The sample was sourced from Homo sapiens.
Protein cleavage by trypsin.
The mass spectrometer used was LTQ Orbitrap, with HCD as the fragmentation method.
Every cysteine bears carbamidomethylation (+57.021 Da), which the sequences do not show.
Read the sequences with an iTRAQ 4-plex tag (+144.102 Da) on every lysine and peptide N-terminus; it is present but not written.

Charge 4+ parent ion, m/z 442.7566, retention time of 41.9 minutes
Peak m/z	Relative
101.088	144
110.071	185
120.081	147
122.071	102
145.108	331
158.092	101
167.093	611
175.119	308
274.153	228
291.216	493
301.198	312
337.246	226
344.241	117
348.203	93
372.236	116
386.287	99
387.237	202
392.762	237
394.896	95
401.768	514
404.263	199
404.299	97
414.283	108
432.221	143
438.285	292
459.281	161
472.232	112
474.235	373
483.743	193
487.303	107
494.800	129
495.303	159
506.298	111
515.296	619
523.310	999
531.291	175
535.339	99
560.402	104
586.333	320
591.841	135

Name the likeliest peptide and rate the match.
ELQAHGADELLKR
Confidence: confident, 99%

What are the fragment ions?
{"110.071": "immonium H", "145.108": "cleaved tag", "158.092": "y1-NH3", "175.119": "y1", "274.153": "b1", "337.246": "y4++", "386.287": "int LK", "387.237": "b2", "392.762": "y5-H2O++", "394.896": "y9+++", "401.768": "y5++", "459.281": "y6++", "483.743": "b8++", "487.303": "a3", "494.800": "y7++", "495.303": "y7++ isotope", "515.296": "b3", "523.310": "y8++", "560.402": "y3", "586.333": "b4", "591.841": "y9++"}